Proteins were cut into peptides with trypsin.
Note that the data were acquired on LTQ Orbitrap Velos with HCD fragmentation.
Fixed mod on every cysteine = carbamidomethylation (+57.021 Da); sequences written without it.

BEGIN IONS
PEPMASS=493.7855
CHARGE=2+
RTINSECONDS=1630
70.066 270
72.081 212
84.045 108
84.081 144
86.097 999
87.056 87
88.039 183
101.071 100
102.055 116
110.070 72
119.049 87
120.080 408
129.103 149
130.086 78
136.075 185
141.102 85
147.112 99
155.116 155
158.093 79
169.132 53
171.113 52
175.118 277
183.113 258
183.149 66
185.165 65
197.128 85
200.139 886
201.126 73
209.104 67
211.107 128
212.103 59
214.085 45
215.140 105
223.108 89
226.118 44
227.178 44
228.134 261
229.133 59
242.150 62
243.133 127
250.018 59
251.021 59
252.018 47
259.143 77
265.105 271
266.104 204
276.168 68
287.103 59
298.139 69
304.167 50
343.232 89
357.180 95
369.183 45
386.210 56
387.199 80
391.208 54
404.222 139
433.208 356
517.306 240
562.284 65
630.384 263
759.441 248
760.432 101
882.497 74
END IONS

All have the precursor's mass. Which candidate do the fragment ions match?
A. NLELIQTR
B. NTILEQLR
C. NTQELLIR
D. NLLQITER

Option A. b and y ions matched to peaks: 8 for A, 1 for B, 1 for C and 4 for D.

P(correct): 99%
Annotated peaks: Imm-L/I (86.097), a2 (200.139), y1 (175.118), y5 (630.384), b2 (228.134), y6 (759.441), y4 (517.306), y3 (404.222), b2-NH3 (211.107), int. LE (243.133), Imm-E (102.055), Imm-E-H2O (84.045), int. LE-CO (215.140), Imm-Q (101.071), b3 (357.180), a1 (87.056), y3-NH3 (387.199), y1-NH3 (158.093), y2-NH3 (259.143), y2 (276.168), int. IQ (242.150), y3-H2O (386.210)